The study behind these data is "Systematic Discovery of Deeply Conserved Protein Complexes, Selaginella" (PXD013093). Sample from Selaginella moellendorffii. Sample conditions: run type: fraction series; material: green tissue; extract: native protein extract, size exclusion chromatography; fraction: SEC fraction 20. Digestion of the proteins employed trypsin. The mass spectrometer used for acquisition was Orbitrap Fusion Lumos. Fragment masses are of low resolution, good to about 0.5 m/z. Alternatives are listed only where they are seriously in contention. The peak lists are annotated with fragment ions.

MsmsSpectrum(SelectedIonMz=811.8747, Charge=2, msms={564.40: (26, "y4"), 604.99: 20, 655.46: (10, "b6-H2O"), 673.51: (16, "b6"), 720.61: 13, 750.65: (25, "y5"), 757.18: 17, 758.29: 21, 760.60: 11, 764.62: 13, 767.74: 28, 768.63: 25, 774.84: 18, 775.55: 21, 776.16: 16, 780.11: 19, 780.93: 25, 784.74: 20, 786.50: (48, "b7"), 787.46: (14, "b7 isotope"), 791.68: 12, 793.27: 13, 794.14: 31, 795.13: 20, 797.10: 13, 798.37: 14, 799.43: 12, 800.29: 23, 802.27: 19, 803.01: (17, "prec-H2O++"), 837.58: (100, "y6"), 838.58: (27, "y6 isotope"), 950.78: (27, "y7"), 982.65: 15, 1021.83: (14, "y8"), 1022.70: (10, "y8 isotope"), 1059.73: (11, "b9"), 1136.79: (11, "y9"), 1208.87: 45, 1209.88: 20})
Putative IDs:
1) LEDEDAISWELM[Oxidation]R (prob. 0.99)
Elemental formula: C69H107N17O26S; Calculated mass: 1621.7294 Da; Error: +3.4 ppm; Share of listed intensity explained: 41%; Bond coverage: 6 of 12; Precursor neutral mass: 1621.735 Da; Residues the ladder does not order: L1-E4, E10-R13